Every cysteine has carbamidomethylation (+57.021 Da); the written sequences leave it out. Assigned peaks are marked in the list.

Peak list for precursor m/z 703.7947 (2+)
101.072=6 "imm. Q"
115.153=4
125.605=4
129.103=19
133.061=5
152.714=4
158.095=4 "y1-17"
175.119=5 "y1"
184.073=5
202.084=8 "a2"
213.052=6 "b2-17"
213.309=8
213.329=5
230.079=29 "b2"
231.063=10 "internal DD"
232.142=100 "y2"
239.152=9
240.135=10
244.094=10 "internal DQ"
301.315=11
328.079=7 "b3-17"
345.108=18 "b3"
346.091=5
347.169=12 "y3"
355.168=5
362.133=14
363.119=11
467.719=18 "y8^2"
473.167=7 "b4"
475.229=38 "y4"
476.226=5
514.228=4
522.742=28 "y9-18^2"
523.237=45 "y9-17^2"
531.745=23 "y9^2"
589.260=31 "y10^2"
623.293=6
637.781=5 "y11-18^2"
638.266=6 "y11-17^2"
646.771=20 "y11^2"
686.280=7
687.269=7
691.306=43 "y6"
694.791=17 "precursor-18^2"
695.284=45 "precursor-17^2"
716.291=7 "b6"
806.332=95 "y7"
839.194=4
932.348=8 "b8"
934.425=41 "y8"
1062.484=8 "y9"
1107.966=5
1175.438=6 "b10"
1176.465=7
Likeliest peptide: NDDQKDTDQDGR
Chance of being right: 0.99
Elemental formula: C52H83N19O27
Error: +3.0 ppm
Protein: Cartilage oligomeric matrix protein (COMP, P49747)
Residues the ladder does not order: T7-D8

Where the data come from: The sample was taken from Homo sapiens. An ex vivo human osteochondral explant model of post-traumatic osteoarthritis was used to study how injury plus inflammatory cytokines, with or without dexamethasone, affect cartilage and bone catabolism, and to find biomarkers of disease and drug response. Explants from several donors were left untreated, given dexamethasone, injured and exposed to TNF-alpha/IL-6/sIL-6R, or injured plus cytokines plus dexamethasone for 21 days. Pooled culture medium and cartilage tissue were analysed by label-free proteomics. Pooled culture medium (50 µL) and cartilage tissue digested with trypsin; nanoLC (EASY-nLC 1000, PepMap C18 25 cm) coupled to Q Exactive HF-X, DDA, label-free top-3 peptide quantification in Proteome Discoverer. Sample conditions: material: explant culture medium; clinical group: normal (Collins grade 0-1); treatment: mechanical injury + TNF-alpha/IL-6/sIL-6R; dose: 60% strain impact; 25 ng/mL TNF-alpha + 50 ng/mL IL-6 + 250 ng/mL sIL-6R; time: pooled medium days 3-21; medium: low-glucose phenol red-free DMEM. The enzyme used for digestion was trypsin. Instrument: Q Exactive HF-X (fragmentation by HCD).